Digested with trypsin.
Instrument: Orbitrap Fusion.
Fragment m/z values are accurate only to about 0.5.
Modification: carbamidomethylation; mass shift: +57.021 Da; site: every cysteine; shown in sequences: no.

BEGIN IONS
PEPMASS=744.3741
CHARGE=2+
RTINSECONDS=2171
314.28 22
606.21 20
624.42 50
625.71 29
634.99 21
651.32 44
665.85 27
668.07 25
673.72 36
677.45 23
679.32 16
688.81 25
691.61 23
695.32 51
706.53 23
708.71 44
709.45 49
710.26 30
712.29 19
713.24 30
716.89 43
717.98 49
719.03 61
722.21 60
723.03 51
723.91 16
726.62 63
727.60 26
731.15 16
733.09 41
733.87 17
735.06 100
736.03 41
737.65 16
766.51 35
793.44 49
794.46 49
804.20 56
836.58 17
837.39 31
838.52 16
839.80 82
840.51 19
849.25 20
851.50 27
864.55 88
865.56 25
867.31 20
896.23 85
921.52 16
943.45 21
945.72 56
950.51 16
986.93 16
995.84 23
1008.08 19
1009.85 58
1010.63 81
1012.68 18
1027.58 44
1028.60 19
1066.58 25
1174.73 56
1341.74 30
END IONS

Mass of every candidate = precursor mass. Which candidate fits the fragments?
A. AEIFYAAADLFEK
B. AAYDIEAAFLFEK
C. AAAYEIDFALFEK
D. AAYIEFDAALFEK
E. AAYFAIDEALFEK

AEIFYAAADLFEK, candidate A. Series b and y, matched ions: 13 for A, 4 for B, 4 for C, 5 for D and 5 for E.

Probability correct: 0.99
What each peak is:
b3 314.28
b5-H2O 606.21
b5 624.42
y5 651.32
b6-H2O 677.45
b6 695.32
y6 722.21
b7 766.51
y7 793.44
b8 837.39
b8 isotope 838.52
y8 864.55
y8 isotope 865.56
y9 1027.58
y9 isotope 1028.60
y10 1174.73
b12 1341.74